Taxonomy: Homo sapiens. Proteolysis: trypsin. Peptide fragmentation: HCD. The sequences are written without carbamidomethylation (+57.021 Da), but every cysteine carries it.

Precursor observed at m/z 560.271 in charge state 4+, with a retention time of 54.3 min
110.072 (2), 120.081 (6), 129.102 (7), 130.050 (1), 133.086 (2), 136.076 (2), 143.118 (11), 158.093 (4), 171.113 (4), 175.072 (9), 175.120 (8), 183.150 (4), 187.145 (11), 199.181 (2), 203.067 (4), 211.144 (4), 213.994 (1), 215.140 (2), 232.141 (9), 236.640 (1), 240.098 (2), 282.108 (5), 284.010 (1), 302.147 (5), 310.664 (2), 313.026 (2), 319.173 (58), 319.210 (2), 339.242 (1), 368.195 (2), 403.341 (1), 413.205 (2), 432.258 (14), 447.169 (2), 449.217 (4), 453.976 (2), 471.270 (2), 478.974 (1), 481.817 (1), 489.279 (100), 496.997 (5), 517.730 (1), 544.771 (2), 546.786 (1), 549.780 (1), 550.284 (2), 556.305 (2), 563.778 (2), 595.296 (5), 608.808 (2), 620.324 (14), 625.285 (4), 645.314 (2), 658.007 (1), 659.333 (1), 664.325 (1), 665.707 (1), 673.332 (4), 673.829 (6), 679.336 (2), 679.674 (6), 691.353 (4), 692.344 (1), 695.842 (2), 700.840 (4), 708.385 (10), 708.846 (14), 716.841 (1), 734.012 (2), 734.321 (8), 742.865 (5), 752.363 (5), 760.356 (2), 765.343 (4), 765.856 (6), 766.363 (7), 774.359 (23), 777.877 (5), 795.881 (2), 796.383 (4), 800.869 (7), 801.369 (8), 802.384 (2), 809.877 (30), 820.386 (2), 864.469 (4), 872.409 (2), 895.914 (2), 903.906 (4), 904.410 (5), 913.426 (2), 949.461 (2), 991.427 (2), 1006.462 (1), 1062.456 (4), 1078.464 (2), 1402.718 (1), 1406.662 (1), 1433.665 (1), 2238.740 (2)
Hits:
1. DSPLKTLM(+15.99)SHYEEAMGLSGR (prob. 0.99)
Mods: oxidation on M8
Elemental formula: C94H152N26O33S2
Source protein: NFATC2-interacting protein (NFATC2IP, Q8NCF5)
Location: 368-387
Labelled peaks:
- 175.120: y1+
- 232.141: y2+
- 319.173: y3+
- 432.258: y4+
- 489.279: y5+
- 620.324: y6+
- 310.664: y6++
- 691.353: y7+
- 625.285: y11++
- 913.426: y16++
- 679.336: y18+++
- 203.067: b2+
- 413.205: b4+
- 563.778: b10++
- 645.314: b11++
- 774.359: b13++
- 809.877: b14++
- 903.906: b16++
- 158.093: y1-NH3+
- 302.147: y3-NH3+
- 471.270: y5-H2O+
- 802.384: y8-H2O+
- 282.108: b3-H2O+
- 765.343: b13-H2O++
- 800.869: b14-H2O++
- 801.369: b14-NH3++
- 175.072: a2+
- 143.118: internal GL-CO
- 171.113: internal GL
- 183.150: internal PL-CO
- 187.145: internal TL-CO
- 211.144: internal PL
- 215.140: internal TL
- 339.242: internal PLK
- 110.072: Imm-H
- 136.076: Imm-Y
- 904.410: b16++ 13C